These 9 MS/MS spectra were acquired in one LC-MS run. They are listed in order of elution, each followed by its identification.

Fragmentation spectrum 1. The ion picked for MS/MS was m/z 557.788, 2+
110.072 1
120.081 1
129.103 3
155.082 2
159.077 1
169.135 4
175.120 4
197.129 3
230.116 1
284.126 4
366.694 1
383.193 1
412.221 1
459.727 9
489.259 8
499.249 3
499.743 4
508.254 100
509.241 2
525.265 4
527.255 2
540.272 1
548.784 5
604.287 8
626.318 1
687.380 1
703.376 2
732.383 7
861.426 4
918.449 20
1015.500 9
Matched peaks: 175.120 = y1, 489.259 = y3, 604.287 = y4, 732.383 = y5, 366.694 = y5 2+, 861.426 = y6, 918.449 = y7, 459.727 = y7 2+, 1015.500 = y8, 508.254 = y8 2+, 197.129 = b2, 383.193 = b4, 626.318 = b6, 499.249 = y8-H2O 2+, 499.743 = y8-NH3 2+, 169.135 = a2, 548.784 = prec-H2O 2+, 155.082 = internal PG, 284.126 = internal PGE, 412.221 = internal PGEK
Hits:
  VPGEKDWQR - confident, 99%
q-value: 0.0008
Measured neutral mass: 1113.561 Da

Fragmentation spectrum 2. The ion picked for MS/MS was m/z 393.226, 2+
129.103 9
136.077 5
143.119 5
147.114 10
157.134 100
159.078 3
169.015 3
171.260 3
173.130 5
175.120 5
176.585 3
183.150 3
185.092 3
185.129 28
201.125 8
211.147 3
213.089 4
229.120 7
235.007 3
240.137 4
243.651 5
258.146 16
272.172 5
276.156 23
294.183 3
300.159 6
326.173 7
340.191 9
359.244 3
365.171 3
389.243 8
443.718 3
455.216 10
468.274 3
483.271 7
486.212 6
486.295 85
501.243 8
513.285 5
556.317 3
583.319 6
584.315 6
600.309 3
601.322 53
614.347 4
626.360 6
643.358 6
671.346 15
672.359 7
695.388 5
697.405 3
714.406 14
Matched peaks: 147.114 = y1, 276.156 = y2, 389.243 = y3, 486.295 = y4, 243.651 = y4 2+, 601.322 = y5, 714.406 = y6, 185.129 = b2, 300.159 = b3, 129.103 = y1-H2O, 258.146 = y2-H2O, 583.319 = y5-H2O, 157.134 = a2, 183.150 = internal PI-CO, 185.092 = internal DP-CO, 201.125 = internal LD-CO, 211.147 = internal PI, 213.089 = internal DP, 229.120 = internal LD, 326.173 = internal LDP, 340.191 = internal PIE, 455.216 = internal DPIE
Hits:
  ALDPIEK - confident, 99%
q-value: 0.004
Measured neutral mass: 784.437 Da

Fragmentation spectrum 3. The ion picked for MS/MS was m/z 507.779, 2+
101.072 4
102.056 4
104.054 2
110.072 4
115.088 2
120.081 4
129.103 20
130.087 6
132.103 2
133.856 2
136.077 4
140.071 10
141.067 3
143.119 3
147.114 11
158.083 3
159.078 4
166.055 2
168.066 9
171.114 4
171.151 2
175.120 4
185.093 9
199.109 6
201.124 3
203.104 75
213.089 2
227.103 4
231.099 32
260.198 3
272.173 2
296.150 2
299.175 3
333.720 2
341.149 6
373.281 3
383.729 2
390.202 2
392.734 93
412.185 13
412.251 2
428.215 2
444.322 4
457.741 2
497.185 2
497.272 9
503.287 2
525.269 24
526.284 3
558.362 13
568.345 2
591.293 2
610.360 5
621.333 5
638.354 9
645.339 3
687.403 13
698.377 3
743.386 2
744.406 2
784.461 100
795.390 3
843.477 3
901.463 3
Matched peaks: 147.114 = y1, 260.198 = y2, 373.281 = y3, 444.322 = y4, 558.362 = y5, 687.403 = y6, 784.461 = y7, 392.734 = y7 2+, 231.099 = b2, 129.103 = y1-H2O, 130.087 = y1-NH3, 383.729 = y7-H2O 2+, 213.089 = b2-H2O, 203.104 = a2, 199.109 = internal EP-CO, 227.103 = internal EP, 299.175 = internal NAL, 341.149 = internal PEN, 412.185 = internal PENA, 428.215 = internal ENAL, 525.269 = internal PENAL, 638.354 = internal PENALI, 102.056 = imm. E
Hits:
  TEPENALIK - confident, 99%
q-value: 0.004
Measured neutral mass: 1013.543 Da

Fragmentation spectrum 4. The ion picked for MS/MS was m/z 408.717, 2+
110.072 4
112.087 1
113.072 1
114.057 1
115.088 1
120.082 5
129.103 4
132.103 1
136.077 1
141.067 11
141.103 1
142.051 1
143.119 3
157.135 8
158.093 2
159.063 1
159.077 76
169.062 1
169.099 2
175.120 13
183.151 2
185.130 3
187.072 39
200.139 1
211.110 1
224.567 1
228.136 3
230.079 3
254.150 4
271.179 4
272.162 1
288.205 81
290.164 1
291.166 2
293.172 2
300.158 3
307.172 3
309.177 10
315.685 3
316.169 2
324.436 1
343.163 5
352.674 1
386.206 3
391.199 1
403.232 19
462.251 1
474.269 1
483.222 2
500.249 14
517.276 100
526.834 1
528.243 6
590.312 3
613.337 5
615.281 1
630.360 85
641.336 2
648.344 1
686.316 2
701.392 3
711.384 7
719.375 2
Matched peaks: 175.120 = y1, 288.205 = y2, 403.232 = y3, 517.276 = y4, 630.360 = y5, 315.685 = y5 2+, 701.392 = y6, 187.072 = b2, 300.158 = b3, 158.093 = y1-NH3, 271.179 = y2-NH3, 386.206 = y3-NH3, 500.249 = y4-NH3, 613.337 = y5-NH3, 307.172 = y5-NH3 2+, 169.062 = b2-H2O, 159.077 = a2, 272.162 = a3, 157.135 = internal AL-CO, 185.130 = internal AL, 200.139 = internal LN-CO, 228.136 = internal LN, 230.079 = internal ND, 343.163 = internal LND, 112.087 = imm. R-NH3
Hits:
  DALNDLR - confident, 99%
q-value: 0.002
Measured neutral mass: 815.419 Da

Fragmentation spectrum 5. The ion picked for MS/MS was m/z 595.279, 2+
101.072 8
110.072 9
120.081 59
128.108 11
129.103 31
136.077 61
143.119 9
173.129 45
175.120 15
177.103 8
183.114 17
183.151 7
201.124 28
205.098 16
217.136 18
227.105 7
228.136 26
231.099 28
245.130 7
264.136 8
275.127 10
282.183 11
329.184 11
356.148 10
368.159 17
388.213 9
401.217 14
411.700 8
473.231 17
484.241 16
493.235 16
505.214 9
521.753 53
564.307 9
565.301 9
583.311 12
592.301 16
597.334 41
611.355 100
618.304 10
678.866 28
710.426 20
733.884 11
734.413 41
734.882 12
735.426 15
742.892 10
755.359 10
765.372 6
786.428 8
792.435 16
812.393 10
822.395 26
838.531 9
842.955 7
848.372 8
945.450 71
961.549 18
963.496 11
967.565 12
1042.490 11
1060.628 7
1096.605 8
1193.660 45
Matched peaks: 231.099 = y2, 505.214 = y4, 618.304 = y5, 765.372 = y6, 493.235 = y8 2+, 1042.490 = y9, 205.098 = b2, 368.159 = b3, 822.395 = b7, 411.700 = b7 2+, 177.103 = a2, 388.213 = internal IHH, 110.072 = imm. H, 120.081 = imm. F, 136.077 = imm. Y
Hits:
  FGYGFIHHPD - fairly confident, 95%
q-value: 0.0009
Measured neutral mass: 1188.543 Da

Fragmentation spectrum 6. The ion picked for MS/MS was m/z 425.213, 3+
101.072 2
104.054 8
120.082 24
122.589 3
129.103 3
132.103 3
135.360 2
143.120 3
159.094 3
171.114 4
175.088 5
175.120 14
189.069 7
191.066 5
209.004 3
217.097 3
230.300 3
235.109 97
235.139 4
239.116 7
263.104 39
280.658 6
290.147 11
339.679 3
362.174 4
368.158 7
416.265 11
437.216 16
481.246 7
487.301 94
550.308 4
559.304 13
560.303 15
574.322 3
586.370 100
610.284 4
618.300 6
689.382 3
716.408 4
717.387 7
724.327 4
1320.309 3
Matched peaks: 175.120 = y1, 290.147 = y2, 437.216 = y3, 550.308 = y4, 239.116 = b2, 368.158 = b3, 481.246 = b4, 610.284 = b5, 724.327 = b6, 120.082 = imm. F
Hits:
  THEIENLFDR - confident, 99%
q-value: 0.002
Measured neutral mass: 1272.617 Da

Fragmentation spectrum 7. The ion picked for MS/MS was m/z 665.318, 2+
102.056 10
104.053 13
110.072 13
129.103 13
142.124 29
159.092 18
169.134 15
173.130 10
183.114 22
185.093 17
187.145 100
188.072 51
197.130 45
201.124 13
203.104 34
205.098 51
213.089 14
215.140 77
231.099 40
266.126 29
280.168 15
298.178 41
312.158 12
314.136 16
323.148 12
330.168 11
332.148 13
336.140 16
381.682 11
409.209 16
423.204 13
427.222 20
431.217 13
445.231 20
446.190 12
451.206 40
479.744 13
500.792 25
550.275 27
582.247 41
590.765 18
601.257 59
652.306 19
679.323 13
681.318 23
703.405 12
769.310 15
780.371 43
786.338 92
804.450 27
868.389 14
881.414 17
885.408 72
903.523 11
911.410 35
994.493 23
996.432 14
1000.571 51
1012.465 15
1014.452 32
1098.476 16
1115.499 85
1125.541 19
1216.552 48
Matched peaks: 205.098 = y1, 336.140 = y2, 601.257 = y4, 786.338 = y6, 885.408 = y7, 1014.452 = y8, 1115.499 = y9, 1216.552 = y10, 215.140 = b2, 445.231 = b4, 994.493 = b9, 1125.541 = b10, 446.190 = y3-H2O, 769.310 = y6-NH3, 868.389 = y7-NH3, 996.432 = y8-H2O, 1098.476 = y9-NH3, 197.130 = b2-H2O, 298.178 = b3-H2O, 427.222 = b4-H2O, 187.145 = a2, 185.093 = internal TT-H2O, 203.104 = internal TT, 213.089 = internal TE-H2O, 231.099 = internal TE, 266.126 = internal QH, 312.158 = internal TEV-H2O, 314.136 = internal TTE-H2O, 323.148 = internal GQH, 330.168 = internal TEV, 332.148 = internal TTE, 431.217 = internal TTEV, 451.206 = internal GQHQ, 102.056 = imm. E, 104.053 = imm. M, 110.072 = imm. H, 159.092 = imm. W
Hits:
  ITTEVGQHQMW - confident, 99%
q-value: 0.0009
Measured neutral mass: 1328.621 Da

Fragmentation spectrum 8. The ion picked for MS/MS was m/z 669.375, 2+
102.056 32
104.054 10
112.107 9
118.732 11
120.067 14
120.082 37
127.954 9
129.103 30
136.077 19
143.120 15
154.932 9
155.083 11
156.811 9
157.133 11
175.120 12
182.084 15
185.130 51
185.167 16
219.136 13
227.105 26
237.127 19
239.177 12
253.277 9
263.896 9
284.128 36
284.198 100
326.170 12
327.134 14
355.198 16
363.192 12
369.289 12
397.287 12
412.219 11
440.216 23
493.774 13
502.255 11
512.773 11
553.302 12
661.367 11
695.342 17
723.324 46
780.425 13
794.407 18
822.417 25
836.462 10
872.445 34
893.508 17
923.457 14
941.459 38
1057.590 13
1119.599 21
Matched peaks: 120.067 = y1, 219.136 = y2, 502.255 = y5, 941.459 = y10, 185.130 = b2, 284.198 = b3, 397.287 = b4, 893.508 = b10, 1119.599 = b12, 102.056 = y1-H2O, 923.457 = y10-H2O, 157.133 = a2, 369.289 = a4, 284.128 = internal GPE, 327.134 = internal PGDG, 440.216 = internal PGDGI
Hits:
  IAVLPGDGIGPEVT - confident, 99%
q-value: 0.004
Measured neutral mass: 1336.735 Da

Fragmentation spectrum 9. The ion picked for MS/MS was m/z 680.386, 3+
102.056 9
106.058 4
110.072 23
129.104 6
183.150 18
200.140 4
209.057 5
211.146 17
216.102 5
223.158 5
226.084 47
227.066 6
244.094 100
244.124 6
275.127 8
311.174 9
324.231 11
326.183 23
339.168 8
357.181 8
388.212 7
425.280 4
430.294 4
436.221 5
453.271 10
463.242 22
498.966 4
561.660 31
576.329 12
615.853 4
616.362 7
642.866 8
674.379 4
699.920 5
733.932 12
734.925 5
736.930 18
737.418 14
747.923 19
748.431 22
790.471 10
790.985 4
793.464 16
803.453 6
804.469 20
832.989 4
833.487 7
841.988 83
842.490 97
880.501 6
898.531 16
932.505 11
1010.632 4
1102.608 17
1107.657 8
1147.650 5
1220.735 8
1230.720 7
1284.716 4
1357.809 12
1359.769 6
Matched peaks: 326.183 = y3, 463.242 = y4, 576.329 = y5, 803.453 = y7, 932.505 = y8, 1102.608 = y10, 1230.720 = y11, 615.853 = y11 2+, 1359.769 = y12, 736.930 = y13 2+, 793.464 = y14 2+, 841.988 = y15 2+, 561.660 = y15 3+, 898.531 = y16 2+, 244.094 = b2, 357.181 = b3, 1107.657 = b10, 832.989 = y15-H2O 2+, 833.487 = y15-NH3 2+, 226.084 = b2-H2O, 227.066 = b2-NH3, 339.168 = b3-H2O, 436.221 = b4-H2O, 102.056 = a1, 216.102 = a2, 674.379 = prec-H2O 3+, 183.150 = internal LP-CO, 211.146 = internal LP, 275.127 = internal HH, 324.231 = internal LPL, 388.212 = internal IHH, 453.271 = internal PLLE, 110.072 = imm. H, 842.490 = y15 2+ M+1
Hits:
  ENLPLLEKGIENLIHHIG - confident, 99%
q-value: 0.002
Measured neutral mass: 2038.136 Da

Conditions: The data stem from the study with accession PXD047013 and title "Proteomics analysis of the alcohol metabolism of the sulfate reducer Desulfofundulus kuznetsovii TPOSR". The biological material was derived from Desulfofundulus sp. TPOSR. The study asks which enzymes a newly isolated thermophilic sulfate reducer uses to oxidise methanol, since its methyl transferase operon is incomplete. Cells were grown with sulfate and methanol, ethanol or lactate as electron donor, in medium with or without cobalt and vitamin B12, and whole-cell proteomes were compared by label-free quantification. Experimental condition: strain: TPOSR (DSM 110707); genome: GCF_011393055.1; material: cells; treatment: methanol (20 mM) as electron donor; time: mid-exponential phase. Cleaved with trypsin. Spectra were acquired by HCD fragmentation; the instrument was Orbitrap Exploris 480.